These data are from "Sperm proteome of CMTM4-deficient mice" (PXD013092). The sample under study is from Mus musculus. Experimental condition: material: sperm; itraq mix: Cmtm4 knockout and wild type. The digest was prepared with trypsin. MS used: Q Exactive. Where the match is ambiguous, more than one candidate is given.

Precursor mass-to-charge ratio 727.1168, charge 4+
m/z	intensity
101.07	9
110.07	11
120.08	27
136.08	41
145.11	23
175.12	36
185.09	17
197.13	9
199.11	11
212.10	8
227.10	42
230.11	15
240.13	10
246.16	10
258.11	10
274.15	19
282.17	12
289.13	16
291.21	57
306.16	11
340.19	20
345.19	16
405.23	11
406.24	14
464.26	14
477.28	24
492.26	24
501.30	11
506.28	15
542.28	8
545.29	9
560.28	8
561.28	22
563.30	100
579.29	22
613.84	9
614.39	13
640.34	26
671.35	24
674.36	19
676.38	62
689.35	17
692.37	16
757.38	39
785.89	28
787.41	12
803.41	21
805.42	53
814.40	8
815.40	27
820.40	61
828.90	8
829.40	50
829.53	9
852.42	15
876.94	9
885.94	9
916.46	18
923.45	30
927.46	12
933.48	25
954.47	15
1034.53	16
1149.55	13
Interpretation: [+144.1021]-EAFSLFDK[+144.1021]DGDGSITTQELGTVMR
Confidence: 99%
Other contenders: none close
Modifications: an iTRAQ 4-plex tag on the N-terminus and an iTRAQ 4-plex tag on K8; Monoisotopic mass: 2904.4419 Da; Mass error: -1.3 ppm; Matched intensity: 66%; Cleavages seen: 21 of 23; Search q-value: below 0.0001; Protein's organism: Mus musculus; Precursor neutral mass: 2904.438 Da
Explained peaks:
| m/z | ion |
|---|---|
| 101.07 | immonium Q |
| 120.08 | immonium F |
| 145.11 | tag ion |
| 175.12 | y1 |
| 212.10 | internal-TQ-18 |
| 230.11 | internal-TQ |
| 246.16 | a1 |
| 258.11 | internal-QE |
| 274.15 | b1 |
| 289.13 | y2-17 |
| 306.16 | y2 |
| 345.19 | b2 |
| 405.23 | y3 |
| 464.26 | a3 |
| 492.26 | b3 |
| 506.28 | y4 |
| 545.29 | y5-18 |
| 560.28 | internal-DK[+144.1021]DG |
| 561.28 | b4-18 |
| 563.30 | y5 |
| 579.29 | b4 |
| 613.84 | b8^2 |
| 671.35 | b9^2 |
| 674.36 | b5-18 |
| 676.38 | y6 |
| 692.37 | b5 |
| 757.38 | b11^2 |
| 785.89 | b12^2 |
| 787.41 | y7-18 |
| 805.42 | y7 |
| 820.40 | b13-18^2 |
| 829.40 | b13^2 |
| 876.94 | b14-18^2 |
| 885.94 | b14^2 |
| 916.46 | y8-17 |
| 927.46 | b15-18^2 |
| 933.48 | y8 |
| 954.47 | b7 |
| 1034.53 | y9 |